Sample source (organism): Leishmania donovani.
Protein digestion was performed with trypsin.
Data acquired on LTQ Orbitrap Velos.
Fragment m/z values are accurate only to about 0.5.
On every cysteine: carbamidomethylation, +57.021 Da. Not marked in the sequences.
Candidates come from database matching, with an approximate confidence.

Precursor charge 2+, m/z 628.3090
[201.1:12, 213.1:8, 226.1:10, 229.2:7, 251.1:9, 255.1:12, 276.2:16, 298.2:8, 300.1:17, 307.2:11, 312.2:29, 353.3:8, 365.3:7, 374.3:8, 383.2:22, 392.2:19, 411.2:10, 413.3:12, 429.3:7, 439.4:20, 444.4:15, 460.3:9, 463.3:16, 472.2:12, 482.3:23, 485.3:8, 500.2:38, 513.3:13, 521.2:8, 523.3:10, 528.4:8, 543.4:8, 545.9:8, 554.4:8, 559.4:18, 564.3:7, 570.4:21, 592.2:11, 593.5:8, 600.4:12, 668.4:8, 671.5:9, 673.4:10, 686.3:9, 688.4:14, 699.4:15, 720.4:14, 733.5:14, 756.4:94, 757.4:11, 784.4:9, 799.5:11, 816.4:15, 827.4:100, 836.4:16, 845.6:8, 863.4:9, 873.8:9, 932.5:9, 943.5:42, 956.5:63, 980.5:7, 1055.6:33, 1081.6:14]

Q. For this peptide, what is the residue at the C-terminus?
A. The residue is arginine (R).

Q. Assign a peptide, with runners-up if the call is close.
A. SLVEAGEMYTR
Confidence: firm

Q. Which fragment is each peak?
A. 276.2: y2, 439.4: y3, 570.4: y4, 699.4: y5, 756.4: y6, 827.4: y7, 956.5: y8, 1055.6: y9, 528.4: y9++, 201.1: b2, 300.1: b3, 429.3: b4, 500.2: b5, 686.3: b7, 980.5: b9, 1081.6: b10, 411.2: b4-H2O, 482.3: b5-H2O, 668.4: b7-H2O, 799.5: b8-H2O, 757.4: y6 isotope

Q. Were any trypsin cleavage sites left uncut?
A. No site was missed.

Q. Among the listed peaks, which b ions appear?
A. b2, b3, b4, b5, b7, b9 and b10.